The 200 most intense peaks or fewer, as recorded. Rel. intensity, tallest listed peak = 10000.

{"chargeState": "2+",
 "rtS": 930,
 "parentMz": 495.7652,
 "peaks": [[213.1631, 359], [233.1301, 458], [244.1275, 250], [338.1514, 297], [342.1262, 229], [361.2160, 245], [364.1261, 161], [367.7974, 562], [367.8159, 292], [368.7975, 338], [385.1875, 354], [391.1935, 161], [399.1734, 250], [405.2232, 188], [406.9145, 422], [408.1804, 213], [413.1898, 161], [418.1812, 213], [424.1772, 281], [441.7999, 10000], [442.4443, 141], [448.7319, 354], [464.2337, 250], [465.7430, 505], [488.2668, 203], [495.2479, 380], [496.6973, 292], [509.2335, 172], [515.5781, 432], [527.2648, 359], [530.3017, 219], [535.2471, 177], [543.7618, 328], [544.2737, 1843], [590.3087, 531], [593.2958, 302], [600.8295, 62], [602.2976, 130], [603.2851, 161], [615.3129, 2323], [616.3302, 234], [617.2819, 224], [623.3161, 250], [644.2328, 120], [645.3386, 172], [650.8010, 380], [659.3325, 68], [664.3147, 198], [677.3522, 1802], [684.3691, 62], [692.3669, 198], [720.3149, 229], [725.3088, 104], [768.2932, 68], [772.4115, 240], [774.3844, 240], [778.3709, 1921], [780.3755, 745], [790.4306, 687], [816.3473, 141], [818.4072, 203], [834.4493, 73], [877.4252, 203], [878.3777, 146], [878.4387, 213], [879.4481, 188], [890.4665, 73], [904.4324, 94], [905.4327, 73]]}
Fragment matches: 615.3129 -> y6, 778.3709 -> y7, 544.2737 -> y5, 213.1631 -> b2, 244.1275 -> y4++, 877.4252 -> y8
Potential peptides:
#1 IVYAGPENK (0.99)
Elemental formula: C45H71N11O14; Monoisotopic mass: 989.5182 Da; Intensity explained: 20%; Bond coverage: 5 of 8; Order taken from the database: P6-K9

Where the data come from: Material from Brucella abortus was analysed. Proteolytic enzyme: trypsin. Acquisition instrument: timsTOF Pro.